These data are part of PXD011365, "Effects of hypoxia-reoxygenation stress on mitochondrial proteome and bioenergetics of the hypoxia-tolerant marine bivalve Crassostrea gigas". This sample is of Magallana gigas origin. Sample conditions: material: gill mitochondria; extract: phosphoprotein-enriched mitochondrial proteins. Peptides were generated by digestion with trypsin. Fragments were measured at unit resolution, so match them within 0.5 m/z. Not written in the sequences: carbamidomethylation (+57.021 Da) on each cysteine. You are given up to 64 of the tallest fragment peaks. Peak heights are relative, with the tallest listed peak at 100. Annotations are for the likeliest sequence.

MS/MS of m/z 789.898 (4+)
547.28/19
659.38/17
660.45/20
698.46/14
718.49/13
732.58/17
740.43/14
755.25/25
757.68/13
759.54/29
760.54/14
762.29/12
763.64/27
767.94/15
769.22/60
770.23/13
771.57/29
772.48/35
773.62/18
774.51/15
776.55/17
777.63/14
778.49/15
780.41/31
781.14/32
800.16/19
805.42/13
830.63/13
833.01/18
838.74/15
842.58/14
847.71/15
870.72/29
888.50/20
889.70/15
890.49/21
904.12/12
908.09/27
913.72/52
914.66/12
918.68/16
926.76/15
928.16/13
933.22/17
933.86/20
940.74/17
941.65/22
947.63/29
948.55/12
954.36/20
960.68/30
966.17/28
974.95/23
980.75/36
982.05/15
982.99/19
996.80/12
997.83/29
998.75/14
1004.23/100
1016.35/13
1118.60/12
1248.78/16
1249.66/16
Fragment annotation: 547.28 -> y5; 660.45 -> y6; 759.54 -> y7; 888.50 -> y8; 1004.23 -> y18²⁺; 980.75 -> y27³⁺; 740.43 -> b7; 732.58 -> b14²⁺; 847.71 -> b16²⁺; 1248.78 -> b23²⁺; 760.54 -> y7 iso1
Rank 1: TDTVLPIHAEAPAFTEMSVEQEVLETGIK at M+1 (45%)